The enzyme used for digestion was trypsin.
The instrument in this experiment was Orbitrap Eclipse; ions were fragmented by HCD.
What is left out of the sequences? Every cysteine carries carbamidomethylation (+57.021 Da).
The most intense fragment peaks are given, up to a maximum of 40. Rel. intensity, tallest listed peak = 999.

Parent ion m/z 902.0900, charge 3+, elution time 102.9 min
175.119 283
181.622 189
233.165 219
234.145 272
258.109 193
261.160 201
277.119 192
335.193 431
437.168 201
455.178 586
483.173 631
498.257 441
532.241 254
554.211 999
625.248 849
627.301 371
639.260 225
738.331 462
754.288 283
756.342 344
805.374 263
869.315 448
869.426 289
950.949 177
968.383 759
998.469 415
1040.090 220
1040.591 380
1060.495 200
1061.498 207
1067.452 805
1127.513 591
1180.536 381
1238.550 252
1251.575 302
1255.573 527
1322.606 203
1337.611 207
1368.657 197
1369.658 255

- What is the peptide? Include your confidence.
  - FLEETANPSAFEIQEELEEYTSK | 0.99

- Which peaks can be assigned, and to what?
  - 234.15: y2
- 335.19: y3
- 498.26: y4
- 627.30: y5
- 756.34: y6
- 869.43: y7
- 998.47: y8
- 1127.51: y9
- 1255.57: y10
- 1368.66: y11
- 261.16: b2
- 805.37: b7
- 1060.50: b10
- 738.33: y6-H2O
- 1238.55: y10-NH3
- 233.17: a2
- 532.24: internal-PSAFE
- 1061.50: b10 isotope
- 1369.66: y11 isotope

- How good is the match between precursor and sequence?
  Error in ppm: +1.6 (calculated m/z 902.0886).